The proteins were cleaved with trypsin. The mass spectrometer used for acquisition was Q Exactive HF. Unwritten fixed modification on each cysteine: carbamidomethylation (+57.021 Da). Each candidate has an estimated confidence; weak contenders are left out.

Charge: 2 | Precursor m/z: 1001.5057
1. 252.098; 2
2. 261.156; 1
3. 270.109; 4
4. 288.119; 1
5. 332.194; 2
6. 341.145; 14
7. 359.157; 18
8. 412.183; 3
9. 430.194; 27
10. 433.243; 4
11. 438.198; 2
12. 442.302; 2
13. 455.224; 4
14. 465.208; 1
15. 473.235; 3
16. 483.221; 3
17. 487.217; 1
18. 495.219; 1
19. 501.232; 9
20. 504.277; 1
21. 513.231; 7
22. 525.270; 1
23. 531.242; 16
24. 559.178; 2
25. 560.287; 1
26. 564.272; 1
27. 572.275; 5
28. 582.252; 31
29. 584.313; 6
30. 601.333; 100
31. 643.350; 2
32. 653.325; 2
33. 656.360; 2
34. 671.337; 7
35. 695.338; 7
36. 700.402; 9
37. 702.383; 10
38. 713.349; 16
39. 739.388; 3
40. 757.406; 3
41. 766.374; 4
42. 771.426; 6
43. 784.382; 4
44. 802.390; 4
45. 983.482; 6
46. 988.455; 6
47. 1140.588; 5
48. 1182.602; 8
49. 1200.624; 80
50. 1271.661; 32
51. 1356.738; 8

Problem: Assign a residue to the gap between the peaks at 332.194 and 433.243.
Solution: Gap: 101.049 | Match: threonine (T) | Residue mass: 101.048

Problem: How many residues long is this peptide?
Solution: The peptide has 22 residues.

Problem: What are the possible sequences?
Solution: [+42.0106]-ASSAATSLAPSSSAAVPATANK
Match probability: 90%
Other candidates: none

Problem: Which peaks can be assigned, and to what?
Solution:
261.156  y2+
332.194  y3+
433.243  y4+
504.277  y5+
601.333  y6+
700.402  y7+
1200.624  y13+
1271.661  y14+
288.119  b3+
359.157  b4+
430.194  b5+
531.242  b6+
802.390  b9+
270.109  b3-H2O+
341.145  b4-H2O+
412.183  b5-H2O+
513.231  b6-H2O+
713.349  b8-H2O+
784.382  b9-H2O+
455.224  int. PATAN
501.232  int. PSSSAA

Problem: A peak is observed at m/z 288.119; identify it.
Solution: The identity of the m/z 288.119 peak is b3+: the first 3 residues (ASS), charge 1+.

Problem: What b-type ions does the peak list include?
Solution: b3, b4, b5, b6 and b9.

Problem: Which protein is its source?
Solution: Mitochondrial carrier domain-containing protein (BN1205_039580, B6KP76, Toxoplasma gondii), residues 2 to 23.